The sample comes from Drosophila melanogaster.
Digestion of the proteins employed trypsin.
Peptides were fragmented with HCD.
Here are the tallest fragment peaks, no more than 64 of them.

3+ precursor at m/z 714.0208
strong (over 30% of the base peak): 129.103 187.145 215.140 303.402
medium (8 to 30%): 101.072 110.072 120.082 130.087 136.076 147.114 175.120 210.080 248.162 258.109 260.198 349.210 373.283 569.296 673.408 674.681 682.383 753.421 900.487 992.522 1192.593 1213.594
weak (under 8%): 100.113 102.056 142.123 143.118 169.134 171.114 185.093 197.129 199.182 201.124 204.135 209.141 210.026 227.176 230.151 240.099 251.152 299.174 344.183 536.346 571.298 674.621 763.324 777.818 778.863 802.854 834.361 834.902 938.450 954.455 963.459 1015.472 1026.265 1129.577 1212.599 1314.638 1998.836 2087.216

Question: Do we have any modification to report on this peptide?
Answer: Yes, namely carbamidomethylation on C8.

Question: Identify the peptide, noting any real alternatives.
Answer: TLEQIHEC[+57.0215]HGFDHYLLK
Confidence: 99%

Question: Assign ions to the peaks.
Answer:
147.114	y1
260.198	y2
373.283	y3
187.145	y3 2+
536.346	y4
673.408	y5
992.522	y8
1129.577	y9
834.902	y13 2+
963.459	y15 2+
215.140	b2
344.183	b3
802.854	b13 2+
129.103	y1-H2O
130.087	y1-NH3
954.455	y15-H2O 2+
197.129	b2-H2O
199.182	int(LL-CO)
227.176	int(LL)
240.099	int(EQ-H2O)
251.152	int(IH)
258.109	int(EQ)
101.072	imm Q
102.056	imm E
110.072	imm H
120.082	imm F
136.076	imm Y

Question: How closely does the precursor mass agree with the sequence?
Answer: The deviation from the calculated m/z of 714.0142 is +9.2 ppm.

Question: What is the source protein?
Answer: Large ribosomal subunit protein bL28m (mRpL28, Q9VMX0), residues 136 to 152.

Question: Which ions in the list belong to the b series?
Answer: b2, b3 and b13.

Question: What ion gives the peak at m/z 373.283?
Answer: m/z 373.283 is identified as y3, representing the last 3 residues (LLK), charge 1+.